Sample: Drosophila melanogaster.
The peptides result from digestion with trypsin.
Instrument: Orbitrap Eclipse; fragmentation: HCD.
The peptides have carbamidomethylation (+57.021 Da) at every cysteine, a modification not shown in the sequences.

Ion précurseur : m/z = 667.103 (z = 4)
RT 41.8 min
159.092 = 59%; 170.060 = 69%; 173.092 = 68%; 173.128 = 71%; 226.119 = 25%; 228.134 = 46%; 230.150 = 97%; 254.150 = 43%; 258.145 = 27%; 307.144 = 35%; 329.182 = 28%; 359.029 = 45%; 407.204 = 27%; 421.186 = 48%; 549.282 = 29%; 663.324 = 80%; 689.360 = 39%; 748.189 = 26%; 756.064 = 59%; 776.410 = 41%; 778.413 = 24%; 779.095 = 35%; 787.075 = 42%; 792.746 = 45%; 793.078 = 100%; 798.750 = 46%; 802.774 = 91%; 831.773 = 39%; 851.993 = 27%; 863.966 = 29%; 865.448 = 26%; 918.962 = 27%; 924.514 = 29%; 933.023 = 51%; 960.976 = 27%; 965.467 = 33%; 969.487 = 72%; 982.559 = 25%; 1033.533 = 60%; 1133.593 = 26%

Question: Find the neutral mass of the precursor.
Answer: Result 2664.383 Da; calc: (m/z − 1.00728) × 4.

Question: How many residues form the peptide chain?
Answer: 22 amino acid residues.

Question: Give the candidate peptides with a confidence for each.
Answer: ATVQTVKTNFSRFVFYLNKNCK - 99%

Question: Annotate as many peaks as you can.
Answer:
ion	m/z
y2	307.144
y3	421.186
y4	549.282
y5	663.324
y6	776.410
y14^2+	918.962
y15^2+	969.487
y16^2+	1033.533
y16^3+	689.360
y18^2+	1133.593
y18^3+	756.064
y19^3+	798.750
y20^3+	831.773
y21^3+	865.448
b2	173.092
b15^2+	863.966
y15-17^2+	960.976
b3-18	254.150
internal VQ	228.134
internal KT	230.150
internal TVQ	329.182

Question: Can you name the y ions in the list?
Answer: y2, y3, y4, y5, y6, y14, y15, y16, y18, y19, y20 and y21.